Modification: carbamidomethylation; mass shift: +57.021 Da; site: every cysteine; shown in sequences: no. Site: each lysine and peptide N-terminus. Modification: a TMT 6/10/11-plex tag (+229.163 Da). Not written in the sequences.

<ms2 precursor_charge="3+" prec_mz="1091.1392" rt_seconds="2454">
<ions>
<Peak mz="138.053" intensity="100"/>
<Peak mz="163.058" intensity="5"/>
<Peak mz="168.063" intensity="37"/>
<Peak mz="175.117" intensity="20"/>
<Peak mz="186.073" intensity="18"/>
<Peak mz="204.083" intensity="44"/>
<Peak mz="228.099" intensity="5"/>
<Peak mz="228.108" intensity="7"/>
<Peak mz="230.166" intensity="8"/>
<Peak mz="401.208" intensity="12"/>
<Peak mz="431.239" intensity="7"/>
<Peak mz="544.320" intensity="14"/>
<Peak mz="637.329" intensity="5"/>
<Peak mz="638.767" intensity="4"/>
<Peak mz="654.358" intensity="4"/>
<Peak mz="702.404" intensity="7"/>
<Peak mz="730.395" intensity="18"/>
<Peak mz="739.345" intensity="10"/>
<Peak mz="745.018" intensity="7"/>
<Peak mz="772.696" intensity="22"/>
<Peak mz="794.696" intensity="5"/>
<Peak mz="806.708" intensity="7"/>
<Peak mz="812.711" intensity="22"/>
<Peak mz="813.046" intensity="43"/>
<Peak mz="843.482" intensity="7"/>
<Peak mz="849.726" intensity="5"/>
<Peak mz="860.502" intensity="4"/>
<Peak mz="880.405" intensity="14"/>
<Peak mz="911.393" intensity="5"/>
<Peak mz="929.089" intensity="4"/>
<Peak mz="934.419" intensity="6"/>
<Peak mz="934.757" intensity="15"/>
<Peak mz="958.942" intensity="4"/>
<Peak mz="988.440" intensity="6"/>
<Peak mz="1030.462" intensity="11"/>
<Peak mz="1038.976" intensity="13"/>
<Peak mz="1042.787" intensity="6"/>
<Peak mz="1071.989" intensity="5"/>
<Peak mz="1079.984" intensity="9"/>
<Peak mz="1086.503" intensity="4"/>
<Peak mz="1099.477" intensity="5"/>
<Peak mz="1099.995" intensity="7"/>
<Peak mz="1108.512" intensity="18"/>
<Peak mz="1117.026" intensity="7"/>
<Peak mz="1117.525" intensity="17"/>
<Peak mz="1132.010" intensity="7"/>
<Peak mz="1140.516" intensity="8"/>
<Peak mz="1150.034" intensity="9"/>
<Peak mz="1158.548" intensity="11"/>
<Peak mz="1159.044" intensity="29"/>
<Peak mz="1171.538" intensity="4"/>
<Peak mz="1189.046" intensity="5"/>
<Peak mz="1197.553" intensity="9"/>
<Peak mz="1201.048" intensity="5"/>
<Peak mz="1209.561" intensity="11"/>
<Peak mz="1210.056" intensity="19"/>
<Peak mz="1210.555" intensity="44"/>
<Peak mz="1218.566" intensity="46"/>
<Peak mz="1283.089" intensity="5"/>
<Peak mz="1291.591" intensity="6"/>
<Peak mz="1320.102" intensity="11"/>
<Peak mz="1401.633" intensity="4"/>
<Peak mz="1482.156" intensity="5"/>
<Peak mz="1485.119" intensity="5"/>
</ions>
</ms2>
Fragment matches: oxonium HexNAc fragment = 138.053 | Y1++ = 1218.566 | oxonium HexNAc = 204.083 | Y1+++ 13C = 813.046 | oxonium HexNAc-2H2O = 168.063 | Y1+++ = 812.711 | y1 = 175.117 | oxonium HexNAc-H2O = 186.073 | b5 = 730.395 | Y0++ 13C = 1117.525 | Y3+++ 13C = 934.757 | b4 = 544.320 | Y2+++ = 880.405 | y3 = 401.208 | Y2++ = 1320.102 | intact tag = 230.166 | Y0++ = 1117.026 | b6 = 843.482 | a5 = 702.404 | b3 = 431.239 | Y0+++ = 745.018 | Y3+++ = 934.419 | Y4+++ = 988.440 | Y1+Fuc++ = 1291.591 | Y4++ = 1482.156 | y9-NH3 = 1099.477 | y5-NH3 = 637.329 | y10++ = 638.767 | y5 = 654.358 | Y2+Fuc+++ = 929.089
Peptide matches:
- GGSLWLNCSTNCPRPER carrying about 1038 Da of N-glycan of unsettled composition | 0.90
Measured neutral mass: 3270.396 Da

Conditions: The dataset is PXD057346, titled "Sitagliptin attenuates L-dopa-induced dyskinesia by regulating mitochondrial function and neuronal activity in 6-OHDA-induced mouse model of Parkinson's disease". The analysed material came from Mus musculus. Proteins were cut into peptides with trypsin. The measurements used Orbitrap Exploris 240 as the mass spectrometer and HCD for fragmentation.